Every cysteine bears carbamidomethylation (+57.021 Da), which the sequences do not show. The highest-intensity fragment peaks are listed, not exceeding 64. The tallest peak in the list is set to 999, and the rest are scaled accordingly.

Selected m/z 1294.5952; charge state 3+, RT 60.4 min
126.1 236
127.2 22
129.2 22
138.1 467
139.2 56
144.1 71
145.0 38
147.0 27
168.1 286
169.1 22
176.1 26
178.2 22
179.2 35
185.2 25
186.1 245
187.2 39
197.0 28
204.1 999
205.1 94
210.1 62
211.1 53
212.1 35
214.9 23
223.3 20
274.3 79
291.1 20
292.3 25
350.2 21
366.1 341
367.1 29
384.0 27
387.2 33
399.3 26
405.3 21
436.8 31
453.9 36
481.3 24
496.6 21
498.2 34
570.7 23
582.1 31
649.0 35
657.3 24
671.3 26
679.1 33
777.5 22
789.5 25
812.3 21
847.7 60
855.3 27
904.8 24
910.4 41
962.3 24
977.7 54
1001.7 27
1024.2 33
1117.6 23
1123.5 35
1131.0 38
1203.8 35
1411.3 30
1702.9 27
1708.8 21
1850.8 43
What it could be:
1. IECVSAETTEDCIAKIMNGEADAM[Oxidation]SLDGGFVYIAGK (30%)
2. IECVSAETTEDCIAKIM[Oxidation]NGEADAMSLDGGFVYIAGK (25%)
Same sequence; the site is what is uncertain.
Peak labels, assuming the first:
- y2+, 204.1
- y3++, 138.1
- y2-H2O+, 186.1
- y1+, 147.0
- y7++, 399.3
- b7+, 789.5
- b20-H2O++, 1117.6

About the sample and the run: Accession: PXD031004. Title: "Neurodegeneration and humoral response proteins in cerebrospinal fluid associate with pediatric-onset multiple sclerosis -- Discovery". Sample organism: Homo sapiens. Experimental condition: material: cerebrospinal fluid; time: first demyelinating attack. The digest was prepared with trypsin. Acquired on Orbitrap Fusion. Low-resolution MS/MS; allow 0.5 m/z on fragment masses.